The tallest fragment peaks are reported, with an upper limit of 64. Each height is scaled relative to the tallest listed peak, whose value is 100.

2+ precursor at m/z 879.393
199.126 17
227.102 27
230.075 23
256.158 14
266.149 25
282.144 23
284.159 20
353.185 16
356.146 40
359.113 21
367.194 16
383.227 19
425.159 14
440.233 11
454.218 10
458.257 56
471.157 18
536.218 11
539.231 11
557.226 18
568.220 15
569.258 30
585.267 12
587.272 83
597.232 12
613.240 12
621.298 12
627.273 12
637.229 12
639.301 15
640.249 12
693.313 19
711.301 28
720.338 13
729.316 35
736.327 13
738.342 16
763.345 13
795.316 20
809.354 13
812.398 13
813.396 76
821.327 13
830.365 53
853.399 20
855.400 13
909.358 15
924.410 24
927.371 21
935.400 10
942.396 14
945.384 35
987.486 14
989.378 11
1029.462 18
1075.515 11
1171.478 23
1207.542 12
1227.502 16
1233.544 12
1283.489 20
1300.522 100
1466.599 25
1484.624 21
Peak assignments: 458.257 [y5]; 813.396 [y8 +PEE]; 1029.462 [y10 +TD]; 230.075 [b2 +ND]; 359.113 [b3 +E]; 557.226 [b5 +PT]; 729.316 [b7 +TA]; 830.365 [b8 +T]; 945.384 [b9 +D]; 1171.478 [b11 +PE]; 1300.522 [b12 +E]; 1484.624 [b14 +PS]; 440.233 [y5-18]; 539.231 [b5-18]; 640.249 [b6-18]; 711.301 [b7-18]; 927.371 [b9-18]; 1283.489 [b12-17]; 1466.599 [b14-18]; 227.102 [int. EP]; 266.149 [int. PSV-18]; 284.159 [int. PSV]; 356.146 [int. PEE]; 383.227 [int. PSVV]; 587.272 [int. PTTATD]; 639.301 [int. PEEPSV]
Candidate sequences:
1. NDEPTTATDPEEPSVVG: very strong
Modifications: none
Chemical formula: C72H112N18O33
Calculated mass: 1756.7639 Da
Share of listed intensity explained: 60%
Backbone bonds with an ion: 9 of 16
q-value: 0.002
Protein: NEDD4-like E3 ubiquitin-protein ligase WWP2 (WWP2, O00308)
Organism: Homo sapiens
Order not fixed by the main ion series: N1-D2, P4-T5, T6-A7, P10-E11, P13-S14, V15-G17

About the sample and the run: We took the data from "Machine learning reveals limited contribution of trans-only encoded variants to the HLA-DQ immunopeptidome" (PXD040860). The material is from Homo sapiens. Experimental condition: run type: fraction series; strain: IHW09093; material: HLA-homozygous B lymphoblastoid cells; medium: RPMI with 15% fetal bovine serum and sodium pyruvate; extract: HLA-DQ-bound peptides (SPVL3 antibody affinity eluate); fraction: RP-HPLC fraction 18. Note that the peptides were measured with no protease digestion. The instrument used was TripleTOF 5600.